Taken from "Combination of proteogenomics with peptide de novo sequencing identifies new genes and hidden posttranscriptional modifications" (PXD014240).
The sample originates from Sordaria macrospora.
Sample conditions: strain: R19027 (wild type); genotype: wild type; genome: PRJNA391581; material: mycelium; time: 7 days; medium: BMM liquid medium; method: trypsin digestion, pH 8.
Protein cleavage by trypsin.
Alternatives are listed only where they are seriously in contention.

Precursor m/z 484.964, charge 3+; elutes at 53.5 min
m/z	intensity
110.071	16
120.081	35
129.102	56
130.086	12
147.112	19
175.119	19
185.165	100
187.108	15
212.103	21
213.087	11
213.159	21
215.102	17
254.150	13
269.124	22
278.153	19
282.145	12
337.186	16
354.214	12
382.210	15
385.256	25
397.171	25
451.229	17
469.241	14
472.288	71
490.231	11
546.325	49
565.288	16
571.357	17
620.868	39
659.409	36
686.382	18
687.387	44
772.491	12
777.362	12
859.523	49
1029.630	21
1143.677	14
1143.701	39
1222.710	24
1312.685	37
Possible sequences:
1. LVPNGLSILGDKVK: 0.99
Chemical formula: C66H117N17O19
Explained intensity: 48%
Cleavages seen: 8 of 13
Observed mass: 1451.870 Da
Fragment matches:
m/z 129.102: y(1)-H2O
m/z 130.086: y(1)-NH3
m/z 147.112: y(1)
m/z 185.165: a(2)
m/z 213.159: b(2)
m/z 269.124: internal-PNG
m/z 382.210: internal-PNGL
m/z 469.241: internal-PNGLS
m/z 546.325: y(5)
m/z 620.868: y(12)(2+)
m/z 659.409: y(6)
m/z 772.491: y(7)
m/z 859.523: y(8)
m/z 1029.630: y(10)
m/z 1143.677: y(11)
m/z 1222.710: y(12)-H2O